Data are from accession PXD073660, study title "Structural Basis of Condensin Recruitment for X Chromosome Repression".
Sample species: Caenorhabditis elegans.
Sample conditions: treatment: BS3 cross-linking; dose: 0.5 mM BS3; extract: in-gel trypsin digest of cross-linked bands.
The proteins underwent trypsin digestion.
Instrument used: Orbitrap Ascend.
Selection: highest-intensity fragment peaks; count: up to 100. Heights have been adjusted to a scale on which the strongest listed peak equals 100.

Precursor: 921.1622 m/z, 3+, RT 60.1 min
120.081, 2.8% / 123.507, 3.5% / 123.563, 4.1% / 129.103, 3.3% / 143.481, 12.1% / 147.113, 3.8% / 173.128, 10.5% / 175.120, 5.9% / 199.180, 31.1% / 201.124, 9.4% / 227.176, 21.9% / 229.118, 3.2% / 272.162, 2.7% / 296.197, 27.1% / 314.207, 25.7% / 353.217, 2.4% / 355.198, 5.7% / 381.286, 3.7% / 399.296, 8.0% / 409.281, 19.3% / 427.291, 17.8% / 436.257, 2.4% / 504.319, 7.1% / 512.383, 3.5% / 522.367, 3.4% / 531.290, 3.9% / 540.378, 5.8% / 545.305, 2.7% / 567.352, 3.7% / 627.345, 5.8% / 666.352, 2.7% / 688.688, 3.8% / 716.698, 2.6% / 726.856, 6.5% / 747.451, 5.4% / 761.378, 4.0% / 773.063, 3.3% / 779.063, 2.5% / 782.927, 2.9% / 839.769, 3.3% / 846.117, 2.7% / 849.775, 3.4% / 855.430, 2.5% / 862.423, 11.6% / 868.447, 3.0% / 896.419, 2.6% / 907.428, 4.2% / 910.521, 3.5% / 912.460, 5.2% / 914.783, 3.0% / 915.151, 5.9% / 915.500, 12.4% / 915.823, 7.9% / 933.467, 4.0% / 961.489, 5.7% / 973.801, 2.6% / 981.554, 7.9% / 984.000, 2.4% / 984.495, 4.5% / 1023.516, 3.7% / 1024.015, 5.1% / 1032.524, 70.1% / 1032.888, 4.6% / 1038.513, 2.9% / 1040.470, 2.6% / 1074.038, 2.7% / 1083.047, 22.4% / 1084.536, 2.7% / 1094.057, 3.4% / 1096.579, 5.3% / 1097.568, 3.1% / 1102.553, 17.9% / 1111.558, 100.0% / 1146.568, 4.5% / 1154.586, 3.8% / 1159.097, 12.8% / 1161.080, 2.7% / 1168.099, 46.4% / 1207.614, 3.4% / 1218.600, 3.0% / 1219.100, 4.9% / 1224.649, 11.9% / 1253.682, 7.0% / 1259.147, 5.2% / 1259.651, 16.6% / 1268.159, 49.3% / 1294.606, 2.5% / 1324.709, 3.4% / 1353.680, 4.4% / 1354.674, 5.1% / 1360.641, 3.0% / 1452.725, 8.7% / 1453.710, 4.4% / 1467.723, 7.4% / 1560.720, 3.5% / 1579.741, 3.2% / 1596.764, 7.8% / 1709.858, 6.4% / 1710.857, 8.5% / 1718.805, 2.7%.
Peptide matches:
#1 IISILGTPTK(fo)LENEQDAYSRPLFK [high]
Modified residues: formylation on K10
Precursor mass error: -1.8 ppm
Bonds covered: 19 of 23
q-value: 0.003
Neutral mass: 2760.465 Da
Marked peaks: 120.081: F immonium | 129.103: y(1)-H2O | 147.113: y(1) | 173.128: int IS-CO | 199.180: a(2) | 201.124: int IS | 227.176: b(2) | 272.162: int LGT | 296.197: b(3)-H2O | 314.207: b(3) | 355.198: int PTK(fo) | 399.296: a(4) | 409.281: b(4)-H2O | 427.291: b(4) | 504.319: y(4) | 512.383: a(5) | 522.367: b(5)-H2O | 540.378: b(5) | 747.451: y(6) | 855.430: y(14)^2 | 910.521: y(7) | 933.467: y(15)^2 | 981.554: y(8) | 984.000: y(16)^2 | 984.495: y(16)^2 M+1 | 1023.516: y(17)-H2O^2 | 1024.015: y(17)-NH3^2 | 1032.524: y(17)^2 | 1074.038: y(18)-H2O^2 | 1083.047: y(18)^2 | 1096.579: y(9) | 1102.553: y(19)-H2O^2 | 1111.558: y(19)^2 | 1159.097: y(20)-H2O^2 | 1168.099: y(20)^2 | 1207.614: y(10)-NH3 | 1259.147: y(22)-H2O^2 | 1259.651: y(22)-NH3^2 | 1268.159: y(22)^2 | 1324.709: y(23)^2 | 1353.680: y(11) | 1354.674: y(11) M+1 | 1467.723: y(12) | 1579.741: y(13)-NH3 | 1596.764: y(13) | 1709.858: y(14) | 1710.857: y(14) M+1